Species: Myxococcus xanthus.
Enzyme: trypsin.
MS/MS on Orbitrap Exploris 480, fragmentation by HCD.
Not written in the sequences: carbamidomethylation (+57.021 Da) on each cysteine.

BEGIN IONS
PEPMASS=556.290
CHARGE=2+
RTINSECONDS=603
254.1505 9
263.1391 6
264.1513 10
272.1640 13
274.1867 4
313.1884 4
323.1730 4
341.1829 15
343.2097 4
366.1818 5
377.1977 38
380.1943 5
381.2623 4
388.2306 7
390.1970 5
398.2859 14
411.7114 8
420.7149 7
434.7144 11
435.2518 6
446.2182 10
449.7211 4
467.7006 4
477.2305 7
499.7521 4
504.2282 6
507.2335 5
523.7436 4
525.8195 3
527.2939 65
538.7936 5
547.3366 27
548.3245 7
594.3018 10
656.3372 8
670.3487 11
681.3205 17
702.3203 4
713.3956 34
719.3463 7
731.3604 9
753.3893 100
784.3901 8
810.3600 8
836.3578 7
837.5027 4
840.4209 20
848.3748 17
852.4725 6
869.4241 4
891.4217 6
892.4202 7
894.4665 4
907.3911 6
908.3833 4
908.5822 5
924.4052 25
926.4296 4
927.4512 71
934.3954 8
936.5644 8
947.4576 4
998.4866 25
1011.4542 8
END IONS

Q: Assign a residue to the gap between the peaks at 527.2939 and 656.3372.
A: For a gap of 129.0433, the match is glutamate (E), with residue mass 129.0426.

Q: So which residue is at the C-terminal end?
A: Arginine, symbol R.

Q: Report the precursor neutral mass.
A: (m/z − 1.00728) × 2 = 1110.565 Da.

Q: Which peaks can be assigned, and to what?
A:
* 343.2097 = y3 +APR
* 527.2939 = y5 +PS
* 264.1513 = y5^2+
* 656.3372 = y6 +E
* 753.3893 = y7 +P
* 377.1977 = y7^2+
* 420.7149 = y8^2+ +S
* 927.4512 = y9 +S
* 998.4866 = y10 +A
* 499.7521 = y10^2+
* 272.1640 = b3 +IAS
* 840.4209 = b9
* 411.7114 = y8-H2O^2+
* 254.1505 = b3-H2O
* 341.1829 = b4-H2O

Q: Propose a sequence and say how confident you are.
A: IASSPEPSAPR
Certainty: 99%
Lower-ranked matches: none

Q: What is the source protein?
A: Methyltransferase type 12 domain-containing protein (MXAN_4620, Q1D3I5), residues 49 to 59.

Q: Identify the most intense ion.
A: It is y7 at m/z 753.3893: the last 7 residues (PEPSAPR), charge 1+.